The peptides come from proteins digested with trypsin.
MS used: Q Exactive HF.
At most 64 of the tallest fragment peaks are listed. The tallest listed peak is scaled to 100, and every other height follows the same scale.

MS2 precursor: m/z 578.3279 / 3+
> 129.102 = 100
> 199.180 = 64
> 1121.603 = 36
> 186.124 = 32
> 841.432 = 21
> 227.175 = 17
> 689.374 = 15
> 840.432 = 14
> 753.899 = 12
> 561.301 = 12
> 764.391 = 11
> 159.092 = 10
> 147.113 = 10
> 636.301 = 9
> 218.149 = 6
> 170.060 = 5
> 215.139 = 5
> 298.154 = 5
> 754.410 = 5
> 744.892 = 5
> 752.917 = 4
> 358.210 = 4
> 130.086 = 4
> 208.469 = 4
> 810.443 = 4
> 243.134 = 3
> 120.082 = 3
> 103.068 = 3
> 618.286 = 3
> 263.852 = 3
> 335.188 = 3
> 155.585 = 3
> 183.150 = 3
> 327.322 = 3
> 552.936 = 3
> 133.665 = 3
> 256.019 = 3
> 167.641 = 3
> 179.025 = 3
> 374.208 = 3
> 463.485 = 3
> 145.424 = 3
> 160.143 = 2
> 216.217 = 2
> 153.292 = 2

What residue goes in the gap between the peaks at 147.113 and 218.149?
They sit 71.036 apart, and that matches alanine (A) (residue mass 71.037).

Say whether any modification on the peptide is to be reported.
No modifications to list.

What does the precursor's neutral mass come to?
Neutral mass = 3 × (m/z − 1.00728) = 1731.962 Da.

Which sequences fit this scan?
#1 LLEAGKPFIKEASMAK (confidence 0.99)

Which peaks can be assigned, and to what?
147.113 (y(1)+); 218.149 (y(2)+); 636.301 (y(6)+); 764.391 (y(7)+); 1121.603 (y(10)+); 561.301 (y(10)++); 689.374 (y(13)++); 753.899 (y(14)++); 810.443 (y(15)++); 227.175 (b(2)+); 129.102 (y(1)-H2O+); 130.086 (y(1)-NH3+); 618.286 (y(6)-H2O+); 744.892 (y(14)-H2O++); 199.180 (a(2)+); 186.124 (internal GK); 215.139 (internal LE-CO); 243.134 (internal LE); 358.210 (internal PFI); 120.082 (immonium F)